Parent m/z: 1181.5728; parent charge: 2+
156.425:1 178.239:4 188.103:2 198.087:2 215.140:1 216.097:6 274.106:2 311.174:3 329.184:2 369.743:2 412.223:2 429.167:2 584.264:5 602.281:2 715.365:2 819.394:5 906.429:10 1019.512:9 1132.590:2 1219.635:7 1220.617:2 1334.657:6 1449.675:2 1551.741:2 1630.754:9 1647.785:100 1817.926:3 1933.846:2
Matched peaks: 819.394 = y_7, 906.429 = y_8 +S, 1019.512 = y_9 +L, 1132.590 = y_10 +I, 1219.635 = y_11 +S, 1334.657 = y_12 +D, 1449.675 = y_13 +D, 1647.785 = y_15 +PT, 216.097 = b_2 +NT, 329.184 = b_3 +I, 602.281 = b_6 +TDG, 715.365 = b_7 +L, 1630.754 = y_15-17, 198.087 = b_2-18, 311.174 = b_3-18, 412.223 = b_4-18, 584.264 = b_6-18, 188.103 = a_2, 215.140 = TI internal, 274.106 = TDG internal
Candidates, best first:
1. NTITDGLPTDDSILSNSESLNR: 99%
Formula: C96H160N28O41
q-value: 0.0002
Source protein: Rap guanine nucleotide exchange factor 2 (LOC113504713, A0A7E5WQJ6)
Residues: 535-556
Organism: Trichoplusia ni
Measured neutral mass: 2361.131 Da

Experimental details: Species listed for the study: Spodoptera frugiperda and Trichoplusia ni. Conditions of this sample: strain: High Five; material: cells; extract: tryptic peptides, high pH reversed-phase prefractionated; method: MaxQuant Andromeda peak list, HCD FTMS. Digestion of the proteins employed trypsin. Fragment m/z values are singly charged equivalents where a charge could be assigned, and as recorded otherwise.